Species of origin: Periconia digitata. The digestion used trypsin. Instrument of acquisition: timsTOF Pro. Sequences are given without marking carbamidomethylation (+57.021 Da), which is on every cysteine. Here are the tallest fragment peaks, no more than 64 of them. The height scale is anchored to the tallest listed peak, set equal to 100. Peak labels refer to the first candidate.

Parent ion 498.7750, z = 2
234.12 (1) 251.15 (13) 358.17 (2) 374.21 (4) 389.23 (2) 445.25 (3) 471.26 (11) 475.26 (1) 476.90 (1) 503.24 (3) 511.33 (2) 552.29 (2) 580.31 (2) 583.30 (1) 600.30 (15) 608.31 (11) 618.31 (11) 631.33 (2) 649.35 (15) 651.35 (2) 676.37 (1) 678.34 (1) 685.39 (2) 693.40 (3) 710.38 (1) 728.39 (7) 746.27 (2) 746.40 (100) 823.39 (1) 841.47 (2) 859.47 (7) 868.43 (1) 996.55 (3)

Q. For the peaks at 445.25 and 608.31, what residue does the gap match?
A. The gap amounts to 163.06; the matching residue is tyrosine (Y) at residue mass 163.06.

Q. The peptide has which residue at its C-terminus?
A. Lysine, symbol K.

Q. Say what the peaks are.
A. 389.23 = y(3), 552.29 = y(4), 649.35 = y(5), 746.40 = y(6), 859.47 = y(7), 251.15 = b(2), 445.25 = b(4), 608.31 = b(5), 631.33 = y(5)-18, 728.39 = y(6)-18, 841.47 = y(7)-18, 358.17 = int. PPY, 471.26 = int. LPPY, 600.30 = int. PPYIE

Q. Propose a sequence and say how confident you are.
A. HLPPYIEK (very strong, 99%)

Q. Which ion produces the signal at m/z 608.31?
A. The ion at m/z 608.31 is b(5), corresponding to the first 5 residues (HLPPY), charge 1+.